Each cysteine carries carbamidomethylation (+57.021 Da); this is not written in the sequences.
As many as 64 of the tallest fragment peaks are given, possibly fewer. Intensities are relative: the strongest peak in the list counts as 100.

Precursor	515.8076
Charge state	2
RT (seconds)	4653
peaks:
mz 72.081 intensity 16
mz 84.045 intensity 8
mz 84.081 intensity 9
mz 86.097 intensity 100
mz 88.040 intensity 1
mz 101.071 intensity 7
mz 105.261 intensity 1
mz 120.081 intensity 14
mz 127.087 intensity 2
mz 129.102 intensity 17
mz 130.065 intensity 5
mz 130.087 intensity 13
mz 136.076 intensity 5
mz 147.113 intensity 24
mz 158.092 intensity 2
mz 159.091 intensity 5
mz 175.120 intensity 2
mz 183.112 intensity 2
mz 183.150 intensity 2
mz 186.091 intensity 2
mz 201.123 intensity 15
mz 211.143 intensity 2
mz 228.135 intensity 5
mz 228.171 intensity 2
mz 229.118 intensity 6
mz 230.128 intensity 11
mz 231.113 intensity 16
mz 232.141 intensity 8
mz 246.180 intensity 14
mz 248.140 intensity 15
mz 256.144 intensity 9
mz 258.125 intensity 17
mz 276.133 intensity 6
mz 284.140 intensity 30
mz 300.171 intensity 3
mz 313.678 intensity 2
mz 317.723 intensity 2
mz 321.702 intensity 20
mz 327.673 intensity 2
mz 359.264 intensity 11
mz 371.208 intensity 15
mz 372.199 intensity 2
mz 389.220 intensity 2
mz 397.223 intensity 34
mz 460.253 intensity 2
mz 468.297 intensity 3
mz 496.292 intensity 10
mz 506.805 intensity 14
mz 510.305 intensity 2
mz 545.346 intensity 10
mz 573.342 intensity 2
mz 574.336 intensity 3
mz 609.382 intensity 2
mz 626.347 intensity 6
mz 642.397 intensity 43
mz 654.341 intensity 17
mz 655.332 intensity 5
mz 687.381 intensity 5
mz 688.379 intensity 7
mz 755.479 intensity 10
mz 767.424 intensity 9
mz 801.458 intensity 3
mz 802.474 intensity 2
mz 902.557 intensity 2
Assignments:
- y1 +K, 147.11
- y2 +V, 246.18
- y3 +L, 359.26
- y4 +W, 545.35
- y5 +P, 642.40
- y5(2+), 321.70
- y6 +L, 755.48
- y7 +F, 902.56
- b2 +QF, 276.13
- b3 +L, 389.22
- y1-H2O, 129.10
- y1-NH3, 130.09
- y2-H2O, 228.17
- b2-H2O, 258.13
- b3-H2O, 371.21
- b5-H2O, 654.34
- b5-NH3, 655.33
- b6-H2O, 767.42
- a1, 101.07
- a2, 248.14
- precursor-H2O(2+), 506.81
- internal-LP-CO, 183.15
- internal-LP, 211.14
- internal-PW-CO, 256.14
- internal-PW, 284.14
- internal-WL, 300.17
- internal-LPW, 397.22
- internal-PWLV, 496.29
- internal-LPWL, 510.31
- Imm-V, 72.08
- Imm-Q-NH3, 84.05
- Imm-K-NH3, 84.08
- Imm-L/I, 86.10
- Imm-F, 120.08
- Imm-W, 159.09
Peptide: QFLPWLVK
Match confidence: 0.99
Could also be: none
Calculated mass: 1029.6011 Da; Bond coverage: 7 of 7; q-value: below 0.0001; Protein's organism: Dreissena polymorpha; Order not shown by the fragments: none

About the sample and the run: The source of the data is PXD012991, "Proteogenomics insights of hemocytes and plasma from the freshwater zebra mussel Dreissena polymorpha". The origin of the sample is Dreissena polymorpha. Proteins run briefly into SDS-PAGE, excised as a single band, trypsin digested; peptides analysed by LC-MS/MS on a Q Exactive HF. The peptides result from digestion with trypsin.